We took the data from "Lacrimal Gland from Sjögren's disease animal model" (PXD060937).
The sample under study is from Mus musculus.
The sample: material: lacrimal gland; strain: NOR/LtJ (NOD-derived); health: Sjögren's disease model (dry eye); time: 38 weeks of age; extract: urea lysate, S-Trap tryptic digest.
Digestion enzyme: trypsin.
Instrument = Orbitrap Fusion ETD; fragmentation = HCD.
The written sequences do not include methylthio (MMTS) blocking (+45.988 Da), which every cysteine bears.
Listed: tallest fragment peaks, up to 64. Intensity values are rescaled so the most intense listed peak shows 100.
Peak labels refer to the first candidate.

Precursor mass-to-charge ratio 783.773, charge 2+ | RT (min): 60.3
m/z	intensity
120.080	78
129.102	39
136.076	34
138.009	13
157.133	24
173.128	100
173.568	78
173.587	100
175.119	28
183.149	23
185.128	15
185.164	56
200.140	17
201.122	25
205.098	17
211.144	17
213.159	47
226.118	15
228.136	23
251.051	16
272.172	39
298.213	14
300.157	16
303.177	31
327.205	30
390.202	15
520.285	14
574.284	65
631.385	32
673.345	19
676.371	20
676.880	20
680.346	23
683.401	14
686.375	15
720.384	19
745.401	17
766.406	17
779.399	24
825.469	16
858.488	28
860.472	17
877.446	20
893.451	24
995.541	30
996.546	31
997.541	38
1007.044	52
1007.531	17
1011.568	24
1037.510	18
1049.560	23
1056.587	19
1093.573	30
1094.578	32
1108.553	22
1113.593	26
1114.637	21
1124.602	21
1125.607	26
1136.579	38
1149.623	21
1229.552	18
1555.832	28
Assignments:
mz,ion
390.202,y4
574.284,y6
673.345,y7
877.446,y9
129.102,y1-H2O
251.051,a2
120.080,Imm-F
Shortlist:
* CECDM(+15.99)GFVPSADGK: probable
Modified residues: oxidation on M5 | Cleavages seen: 4 of 13 | Protein match: Fibrillin-1 (Fbn1, Q61554) | Residues: 1431-1444 | Species: Mus musculus | Observed mass: 1565.531 Da